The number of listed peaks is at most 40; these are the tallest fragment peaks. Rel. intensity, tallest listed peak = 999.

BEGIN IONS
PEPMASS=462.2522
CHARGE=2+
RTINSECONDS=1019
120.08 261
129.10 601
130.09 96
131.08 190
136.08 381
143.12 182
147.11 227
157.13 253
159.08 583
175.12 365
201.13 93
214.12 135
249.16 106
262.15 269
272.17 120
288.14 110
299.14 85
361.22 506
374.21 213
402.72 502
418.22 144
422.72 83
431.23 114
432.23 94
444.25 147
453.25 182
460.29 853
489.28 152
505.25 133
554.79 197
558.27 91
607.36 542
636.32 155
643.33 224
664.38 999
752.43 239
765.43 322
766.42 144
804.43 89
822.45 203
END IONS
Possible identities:
* TGTGFVVSR | very strong
Calculated monoisotopic mass: 922.4872 Da
Precursor error: +2.8 ppm
Share of listed intensity explained: 59%
Backbone bonds with an ion: 8 of 8
From protein: Serine protease (C3Y92_13655, A0A4P6HQ11)
Observed mass: 922.490 Da
Interpreted peaks: y1 175.12; y2 262.15; y3 361.22; y4 460.29; y5 607.36; y6 664.38; y7 765.43; y8 822.45; b2 159.08; y7-H2O^2 374.21; y8-H2O 804.43; y8-H2O^2 402.72; b4-H2O 299.14; a2 131.08; p-H2O^2 453.25; immonium F 120.08

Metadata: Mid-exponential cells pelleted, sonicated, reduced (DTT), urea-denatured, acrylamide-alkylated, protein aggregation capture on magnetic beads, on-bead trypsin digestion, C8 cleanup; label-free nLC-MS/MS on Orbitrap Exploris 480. Experimental condition: material: cells; genotype: wild type; treatment: electron donor: methanol; dose: 20 mM; medium: sulfate basal medium with cobalt and vitamin B12; time: mid-exponential phase. For digestion, trypsin was used. Recorded with HCD fragmentation (instrument: Orbitrap Exploris 480).